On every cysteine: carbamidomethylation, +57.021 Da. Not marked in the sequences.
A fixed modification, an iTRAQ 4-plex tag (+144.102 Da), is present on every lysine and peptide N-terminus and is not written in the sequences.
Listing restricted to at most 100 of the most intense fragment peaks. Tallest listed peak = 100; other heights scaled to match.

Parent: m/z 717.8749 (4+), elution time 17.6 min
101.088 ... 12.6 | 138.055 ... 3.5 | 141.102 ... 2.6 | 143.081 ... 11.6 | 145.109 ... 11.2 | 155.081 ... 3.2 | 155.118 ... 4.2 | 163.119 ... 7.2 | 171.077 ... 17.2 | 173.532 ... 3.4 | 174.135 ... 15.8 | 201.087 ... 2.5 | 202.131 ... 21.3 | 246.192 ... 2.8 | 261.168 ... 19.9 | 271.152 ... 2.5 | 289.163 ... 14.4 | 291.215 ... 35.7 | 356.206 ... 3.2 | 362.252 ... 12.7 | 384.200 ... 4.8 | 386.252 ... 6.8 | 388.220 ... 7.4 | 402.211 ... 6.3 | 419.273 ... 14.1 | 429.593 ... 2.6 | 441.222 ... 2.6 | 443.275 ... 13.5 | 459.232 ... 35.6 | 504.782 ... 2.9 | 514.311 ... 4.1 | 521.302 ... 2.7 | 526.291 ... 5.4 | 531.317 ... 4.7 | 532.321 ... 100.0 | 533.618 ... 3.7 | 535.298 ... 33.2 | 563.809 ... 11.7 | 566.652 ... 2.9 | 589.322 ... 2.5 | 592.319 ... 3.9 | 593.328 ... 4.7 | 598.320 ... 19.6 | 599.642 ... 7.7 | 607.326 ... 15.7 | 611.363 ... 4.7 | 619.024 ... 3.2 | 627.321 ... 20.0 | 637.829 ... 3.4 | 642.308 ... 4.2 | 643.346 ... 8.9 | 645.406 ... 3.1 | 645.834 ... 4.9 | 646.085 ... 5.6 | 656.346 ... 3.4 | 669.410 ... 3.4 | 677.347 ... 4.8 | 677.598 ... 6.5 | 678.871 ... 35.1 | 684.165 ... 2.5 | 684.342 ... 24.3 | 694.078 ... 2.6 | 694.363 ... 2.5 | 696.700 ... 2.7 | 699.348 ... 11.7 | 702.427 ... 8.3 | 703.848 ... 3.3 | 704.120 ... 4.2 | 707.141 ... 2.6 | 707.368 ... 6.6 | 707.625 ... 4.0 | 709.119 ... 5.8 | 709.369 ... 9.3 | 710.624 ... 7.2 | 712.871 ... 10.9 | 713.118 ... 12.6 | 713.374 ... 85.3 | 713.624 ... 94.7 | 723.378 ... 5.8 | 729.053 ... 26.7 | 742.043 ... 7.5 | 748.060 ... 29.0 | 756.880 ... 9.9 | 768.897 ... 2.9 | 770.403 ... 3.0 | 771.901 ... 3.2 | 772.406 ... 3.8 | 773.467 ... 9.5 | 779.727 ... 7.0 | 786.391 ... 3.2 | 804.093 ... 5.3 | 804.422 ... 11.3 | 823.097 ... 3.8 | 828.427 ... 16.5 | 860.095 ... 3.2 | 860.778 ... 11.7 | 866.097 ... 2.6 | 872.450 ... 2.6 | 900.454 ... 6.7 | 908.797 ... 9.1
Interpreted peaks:
  291.215 y1 +K
  362.252 y2 +A
  419.273 y3 +G
  532.321 y4 +P[Oxidation]
  645.406 y5 +L
  702.427 y6 +G
  773.467 y7 +A
  678.871 y13++
  771.901 y15++ +GE
  828.427 y16++ +P[Oxidation]
  900.454 y18++ +GS
  729.053 y20+++ +P[Oxidation]K
  748.060 y21+++ +G
  804.093 y23+++ +PA
  823.097 y24+++ +G
  860.778 y25+++ +P[Oxidation]
  645.834 y25++++
  202.131 b1 +G
  289.163 b2 +S
  402.211 b3 +P[Oxidation]
  459.232 b4 +G
  627.321 b6 +PA
  684.342 b7 +G
  535.298 b9++ +P[Oxidation]K
  563.809 b10++ +G
  607.326 b11++ +S
  756.880 b14++ +P[Oxidation]GE
  599.642 b17+++ +AGR
  699.348 b20+++ +P[Oxidation]GE
  779.727 b23+++ +AGL
  860.095 b26+++ +P[Oxidation]GA
  514.311 y4-H2O
  271.152 b2-H2O
  384.200 b3-H2O
  441.222 b4-H2O
  526.291 b9-H2O++
  598.320 b11-H2O++
  174.135 a1
  261.168 a2
  656.346 a7
  713.374 parent-H2O++++
  713.624 parent-NH3++++
  143.081 internal-P[Oxidation]G-CO
  155.081 internal-GP
  171.077 internal-P[Oxidation]G
  201.087 internal-SP[Oxidation]
  386.252 internal-P[Oxidation]K
  443.275 internal-GP[Oxidation]K
  611.363 internal-PAGP[Oxidation]K
  145.109 whole tag
  646.085 y25++++ iso1
  772.406 y15++ iso1
  804.422 y23+++ iso1
Sequences that fit:
#1 GSP[Oxidation]GPAGP[Oxidation]KGSP[Oxidation]GEAGRP[Oxidation]GEAGLP[Oxidation]GAK [likely, 75%]
Measured neutral mass: 2867.470 Da

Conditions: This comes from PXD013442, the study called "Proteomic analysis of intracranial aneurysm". Organism: Homo sapiens. Sample details: material: brain vessel tissue; groups in itraq mix: control and three intracranial aneurysm subgroups (pooled). The digestion used trypsin. The instrument was LTQ Orbitrap, and the fragmentation method was HCD.